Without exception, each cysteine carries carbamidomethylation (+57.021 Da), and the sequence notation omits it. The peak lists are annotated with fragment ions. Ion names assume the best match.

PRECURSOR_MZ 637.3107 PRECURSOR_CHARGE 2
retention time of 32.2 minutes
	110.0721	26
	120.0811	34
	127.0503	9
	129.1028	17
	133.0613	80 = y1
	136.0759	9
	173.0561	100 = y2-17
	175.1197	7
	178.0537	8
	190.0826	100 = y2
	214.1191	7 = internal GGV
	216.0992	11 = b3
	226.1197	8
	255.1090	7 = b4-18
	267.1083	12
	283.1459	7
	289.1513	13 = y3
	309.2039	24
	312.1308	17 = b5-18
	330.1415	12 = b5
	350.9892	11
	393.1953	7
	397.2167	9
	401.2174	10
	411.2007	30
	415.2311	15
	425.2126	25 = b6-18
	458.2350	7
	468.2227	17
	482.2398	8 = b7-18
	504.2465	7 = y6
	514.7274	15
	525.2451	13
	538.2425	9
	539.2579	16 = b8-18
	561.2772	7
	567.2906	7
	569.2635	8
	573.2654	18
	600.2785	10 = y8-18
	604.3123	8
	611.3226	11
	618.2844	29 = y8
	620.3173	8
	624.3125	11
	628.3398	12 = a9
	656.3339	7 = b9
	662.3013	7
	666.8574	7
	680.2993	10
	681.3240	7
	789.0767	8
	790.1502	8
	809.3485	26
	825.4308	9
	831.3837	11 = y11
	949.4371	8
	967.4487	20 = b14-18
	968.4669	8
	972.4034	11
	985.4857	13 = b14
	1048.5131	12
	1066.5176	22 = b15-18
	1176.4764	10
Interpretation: GGTGGIGGVGGTGGVGN
ID confidence: 99%
Modified residues: none | Source protein: Multimerin-1 (MMRN1, Q13201) | Location: 160-176 | Species: Homo sapiens | Observed mass: 1272.607 Da | Order not fixed by the main ion series: G1-T3, G7-V9, T12-G14

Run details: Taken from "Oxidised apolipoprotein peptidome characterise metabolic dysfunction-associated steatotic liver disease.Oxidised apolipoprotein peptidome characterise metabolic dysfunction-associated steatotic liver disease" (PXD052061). The sample was taken from Homo sapiens. The experiment did not involve protease digestion of the sample. MS instrument: Q Exactive.